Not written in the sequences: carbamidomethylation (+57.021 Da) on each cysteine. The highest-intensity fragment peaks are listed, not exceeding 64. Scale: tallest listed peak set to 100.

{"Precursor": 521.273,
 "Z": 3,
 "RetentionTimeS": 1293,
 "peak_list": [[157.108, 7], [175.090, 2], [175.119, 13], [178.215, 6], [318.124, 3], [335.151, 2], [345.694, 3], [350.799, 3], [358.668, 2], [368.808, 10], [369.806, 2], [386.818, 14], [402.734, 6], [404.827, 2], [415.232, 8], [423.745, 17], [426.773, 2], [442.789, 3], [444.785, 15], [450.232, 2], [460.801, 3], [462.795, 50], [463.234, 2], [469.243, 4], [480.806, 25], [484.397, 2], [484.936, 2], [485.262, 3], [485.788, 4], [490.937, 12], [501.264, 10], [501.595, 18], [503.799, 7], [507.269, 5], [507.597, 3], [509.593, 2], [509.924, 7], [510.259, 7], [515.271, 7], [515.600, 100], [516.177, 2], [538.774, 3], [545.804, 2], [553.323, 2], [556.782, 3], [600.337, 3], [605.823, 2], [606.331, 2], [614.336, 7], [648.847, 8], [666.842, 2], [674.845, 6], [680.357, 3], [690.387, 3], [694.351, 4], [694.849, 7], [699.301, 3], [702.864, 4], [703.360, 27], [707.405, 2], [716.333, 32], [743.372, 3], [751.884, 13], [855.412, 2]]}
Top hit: RGPGKGHRPFHCR
Confidence in the match: 0.99
Could also be: nothing close
Modifications: only the fixed ones | Share of listed intensity explained: 49% | Bonds covered: 8 of 12 | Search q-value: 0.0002 | Order not fixed by the main ion series: P3-G6, P9-F10
Peak labels:
175.119  y1
335.151  y2
716.333  y5
358.668  y5^2
674.845  y11^2
450.232  y11^3
703.360  y12^2
469.243  y12^3
553.323  b6
690.387  b7
345.694  b7^2
423.745  b8^2
545.804  b10^2
614.336  b11^2
694.351  b12^2
157.108  y1-H2O
318.124  y2-NH3
699.301  y5-NH3
855.412  y6-NH3
694.849  y12-NH3^2
415.232  b8-NH3^2
605.823  b11-NH3^2
515.271  precursor-H2O^3
515.600  precursor-NH3^3

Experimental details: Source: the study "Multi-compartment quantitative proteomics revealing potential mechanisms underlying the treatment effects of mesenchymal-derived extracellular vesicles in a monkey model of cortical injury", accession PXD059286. The sample comes from Macaca mulatta. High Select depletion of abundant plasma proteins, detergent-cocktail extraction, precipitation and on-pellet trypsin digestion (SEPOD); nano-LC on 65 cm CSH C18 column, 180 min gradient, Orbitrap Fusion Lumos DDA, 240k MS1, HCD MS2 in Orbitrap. The sample: material: depleted plasma; health: cortical injury of primary motor cortex; time: 14 days after injury (before second infusion). The enzyme used for digestion was trypsin. Acquisition: HCD on Orbitrap Fusion Lumos.